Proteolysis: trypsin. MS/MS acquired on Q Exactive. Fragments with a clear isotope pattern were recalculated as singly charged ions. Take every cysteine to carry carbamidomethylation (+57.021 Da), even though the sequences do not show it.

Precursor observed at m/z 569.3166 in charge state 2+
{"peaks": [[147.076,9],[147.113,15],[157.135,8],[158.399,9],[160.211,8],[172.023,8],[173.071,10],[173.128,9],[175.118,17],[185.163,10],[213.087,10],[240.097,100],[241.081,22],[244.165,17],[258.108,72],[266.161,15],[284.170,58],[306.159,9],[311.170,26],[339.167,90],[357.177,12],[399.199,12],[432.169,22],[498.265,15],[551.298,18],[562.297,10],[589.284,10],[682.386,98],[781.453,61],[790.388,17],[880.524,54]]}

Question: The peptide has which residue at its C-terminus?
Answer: K, that is, lysine.

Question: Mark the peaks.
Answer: 147.113 y1+ +K | 284.170 y2+ +H | 399.199 y3+ +D | 498.265 y4+ +V | 682.386 y6+ +LA | 781.453 y7+ +V | 880.524 y8+ +V | 258.108 b2+ +EQ | 357.177 b3+ +V | 266.161 y2-H2O+ | 551.298 y5-H2O+ | 240.097 b2-H2O+ | 241.081 b2-NH3+ | 339.167 b3-H2O+

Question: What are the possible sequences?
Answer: EQVVLAVDHK - high, 99%

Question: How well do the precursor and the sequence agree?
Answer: Calc. m/z 569.3168, error -0.3 ppm.

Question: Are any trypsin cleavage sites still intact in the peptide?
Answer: Missed sites: 0.

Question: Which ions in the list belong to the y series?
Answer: y1, y2, y3, y4, y6, y7 and y8.

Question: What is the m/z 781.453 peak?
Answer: Identity of m/z 781.453: y7+ - the last 7 residues (VLAVDHK), charge 1+.